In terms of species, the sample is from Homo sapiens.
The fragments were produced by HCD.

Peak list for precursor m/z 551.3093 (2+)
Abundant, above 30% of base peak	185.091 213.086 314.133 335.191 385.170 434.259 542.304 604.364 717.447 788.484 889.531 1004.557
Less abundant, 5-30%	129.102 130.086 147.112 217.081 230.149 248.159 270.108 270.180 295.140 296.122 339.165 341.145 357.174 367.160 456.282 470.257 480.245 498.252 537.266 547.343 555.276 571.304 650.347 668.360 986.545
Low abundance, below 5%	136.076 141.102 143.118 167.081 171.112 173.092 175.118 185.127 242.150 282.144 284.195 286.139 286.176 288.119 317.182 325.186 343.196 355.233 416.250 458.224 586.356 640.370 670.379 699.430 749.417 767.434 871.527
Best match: PDTALGIVSTK - confident
Modifications: none
Elemental formula: C48H84N12O17
Precursor mass error: -3.3 ppm
From protein: Immunoglobulin superfamily member 8 (IGSF8, Q969P0)
Protein's organism: Homo sapiens
Neutral mass: 1100.604 Da
Order not shown by the fragments: none
Interpreted peaks:
604.364,y6
213.086,b2
889.531,y9
1004.557,y10
717.447,y7
335.191,y3
314.133,b3
788.484,y8
185.091,a2
434.259,y4
385.170,b4
542.304,p-H2O^2
367.160,b4-H2O
470.257,a5
248.159,y2
129.102,y1-H2O
986.545,y10-H2O
147.112,y1
270.108,internal-DTA-H2O
296.122,b3-H2O
547.343,y5
555.276,b6
498.252,b5
668.360,b7
130.086,y1-NH3
537.266,b6-H2O
357.174,a4
480.245,b5-H2O
270.180,internal-GIV
650.347,b7-H2O
217.081,internal-DT
230.149,y2-H2O
871.527,y9-H2O
749.417,b8-H2O
173.092,internal-TA
416.250,y4-H2O
343.196,internal-TALG
288.119,internal-DTA
355.233,internal-ALGI
284.195,internal-LGI
171.112,internal-LG
286.176,internal-TAL
699.430,y7-H2O
185.127,internal-AL
767.434,b8
242.150,internal-ALG
317.182,y3-H2O
143.118,internal-LG-CO
586.356,y6-H2O
286.139,a3